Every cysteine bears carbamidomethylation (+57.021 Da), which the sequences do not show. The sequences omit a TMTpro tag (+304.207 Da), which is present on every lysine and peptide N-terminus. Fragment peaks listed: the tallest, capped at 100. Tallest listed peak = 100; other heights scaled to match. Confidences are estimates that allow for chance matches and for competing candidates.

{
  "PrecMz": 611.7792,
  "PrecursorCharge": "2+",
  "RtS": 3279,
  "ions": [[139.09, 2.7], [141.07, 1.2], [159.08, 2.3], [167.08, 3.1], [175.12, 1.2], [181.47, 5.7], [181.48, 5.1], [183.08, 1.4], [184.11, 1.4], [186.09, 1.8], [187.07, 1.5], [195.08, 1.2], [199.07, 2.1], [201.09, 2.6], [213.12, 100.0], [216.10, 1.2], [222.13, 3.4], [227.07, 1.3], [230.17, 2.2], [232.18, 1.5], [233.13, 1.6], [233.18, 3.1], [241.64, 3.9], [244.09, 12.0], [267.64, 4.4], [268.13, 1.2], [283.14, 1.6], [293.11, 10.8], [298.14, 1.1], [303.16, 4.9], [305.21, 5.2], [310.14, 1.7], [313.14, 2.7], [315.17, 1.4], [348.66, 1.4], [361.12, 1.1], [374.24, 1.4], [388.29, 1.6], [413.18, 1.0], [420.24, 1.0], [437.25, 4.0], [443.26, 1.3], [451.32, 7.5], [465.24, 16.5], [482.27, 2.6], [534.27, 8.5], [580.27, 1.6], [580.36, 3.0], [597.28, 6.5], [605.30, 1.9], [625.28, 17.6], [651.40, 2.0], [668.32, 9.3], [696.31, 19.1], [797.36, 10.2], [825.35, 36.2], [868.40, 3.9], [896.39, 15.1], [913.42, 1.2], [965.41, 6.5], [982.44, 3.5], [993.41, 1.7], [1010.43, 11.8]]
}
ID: CCAEANPP
Chance of being right: 0.98
PTMs: only the fixed ones; Mass error: -0.4 ppm; Matched intensity: 68%; Backbone bonds with an ion: 6 of 7; Organism: Mus musculus; Precursor neutral mass: 1221.544 Da; Cleavage: one end was not made by the enzyme
Marked peaks: 213.12 is y2; 825.35 is b4; 696.31 is b3; 625.28 is b2; 465.24 is b1; 896.39 is b5; 1010.43 is b6; 797.36 is a4; 668.32 is a3; 597.28 is a2; 305.21 is cleaved tag; 437.25 is a1; 868.40 is a5; 982.44 is a6; 201.09 is internal AE; 186.09 is internal AN; 993.41 is b6-NH3; 310.14 is y3-NH3; 580.27 is y6-H2O; 283.14 is internal ANP; 183.08 is internal AE-H2O; 361.12 is internal CAE

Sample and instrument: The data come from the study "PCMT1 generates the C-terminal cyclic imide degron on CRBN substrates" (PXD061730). Species listed for the study: Homo sapiens and Mus musculus. The sample was digested using trypsin. MS/MS on Orbitrap Eclipse, fragmentation by HCD.